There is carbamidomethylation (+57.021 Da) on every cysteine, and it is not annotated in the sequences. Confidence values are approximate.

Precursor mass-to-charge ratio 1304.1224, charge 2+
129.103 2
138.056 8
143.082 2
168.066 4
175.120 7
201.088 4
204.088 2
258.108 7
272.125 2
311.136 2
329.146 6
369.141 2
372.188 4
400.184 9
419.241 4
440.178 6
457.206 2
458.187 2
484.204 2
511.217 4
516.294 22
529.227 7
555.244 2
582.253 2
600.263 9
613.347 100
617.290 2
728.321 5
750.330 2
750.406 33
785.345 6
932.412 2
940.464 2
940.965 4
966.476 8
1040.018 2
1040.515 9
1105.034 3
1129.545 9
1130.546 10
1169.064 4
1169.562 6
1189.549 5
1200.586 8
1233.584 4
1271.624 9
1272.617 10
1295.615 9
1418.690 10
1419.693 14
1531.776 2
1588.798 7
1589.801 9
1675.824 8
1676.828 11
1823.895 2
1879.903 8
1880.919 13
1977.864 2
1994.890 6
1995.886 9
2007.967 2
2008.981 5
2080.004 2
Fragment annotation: 613.347 is y5, 750.406 is y6, 516.294 is y4, 1419.693 is y12 13C, 1880.919 is y17 13C, 1676.828 is y15 13C, 1418.690 is y12, 1272.617 is y11 13C, 1130.546 is y9 13C, 1129.545 is y9, 1295.615 is parent-17^2, 1995.886 is b20 13C, 600.263 is b7, 1271.624 is y11, 1589.801 is y14 13C, 400.184 is b5, 1675.824 is y15, 966.476 is y8, 1879.903 is y17, 1200.586 is y10, 529.227 is b6, 1588.798 is y14, 175.120 is y1, 258.108 is internal AEG, 1994.890 is b20, 329.146 is b4, 785.345 is b9, 1189.549 is b13, 728.321 is b8, 419.241 is y3, 372.188 is a5, 511.217 is b6-18, 201.088 is internal AE, 932.412 is b10, 2007.967 is y18, 1531.776 is y13, 311.136 is b4-18, 1977.864 is b20-17, 582.253 is b7-18, 940.464 is y17^2, 272.125 is b3, 143.082 is b2, 1040.018 is y19^2
Top candidate: AAEGAEAQGFSGLFAAYTDHPPPFR (confident)
Modifications: none; Elemental formula: C119H167N31O36; Precursor mass error: +4.3 ppm; Intensity explained: 84%; Cleavages seen: 21 of 24; Neutral mass: 2606.230 Da; Residues whose order the peaks leave open: T18-D19, P23-F24

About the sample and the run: Taxonomy: Homo sapiens. Protein cleavage by trypsin. Peptides were fragmented with HCD.